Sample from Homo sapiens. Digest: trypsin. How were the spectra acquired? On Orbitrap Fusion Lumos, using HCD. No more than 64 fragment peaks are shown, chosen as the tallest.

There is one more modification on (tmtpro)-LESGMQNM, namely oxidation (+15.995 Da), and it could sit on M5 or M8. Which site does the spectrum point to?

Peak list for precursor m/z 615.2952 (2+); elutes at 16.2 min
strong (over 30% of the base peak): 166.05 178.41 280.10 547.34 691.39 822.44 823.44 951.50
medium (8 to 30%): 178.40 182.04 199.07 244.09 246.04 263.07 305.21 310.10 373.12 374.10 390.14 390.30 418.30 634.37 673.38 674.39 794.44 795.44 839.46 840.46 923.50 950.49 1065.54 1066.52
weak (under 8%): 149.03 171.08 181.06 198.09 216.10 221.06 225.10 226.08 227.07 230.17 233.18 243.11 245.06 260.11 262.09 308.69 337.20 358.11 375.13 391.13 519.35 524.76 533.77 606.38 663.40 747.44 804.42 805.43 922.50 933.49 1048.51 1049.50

The modification is located at M8, i.e. (tmtpro)-LESGMQNM(ox). Placement on M8 fits y1 at 166.05, y2 at 280.10 and b5 at 822.44; placement on M5 does not.

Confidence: 99%
Matched peaks: y1 166.05 | y2-CH4SO 216.10 | internal QN 243.11 | internal MQ 260.11 | y2-H2O 262.09 | y2-NH3 263.07 | y2 280.10 | cleaved tag 305.21 | y3-H2O 390.14 | a1 390.30 | y3-NH3 391.13 | b1 418.30 | a2 519.35 | b2 547.34 | a3 606.38 | b3 634.37 | a4 663.40 | b4-H2O 673.38 | b4 691.39 | a5 794.44 | b5-H2O 804.42 | b5 822.44 | a6 922.50 | b6 950.49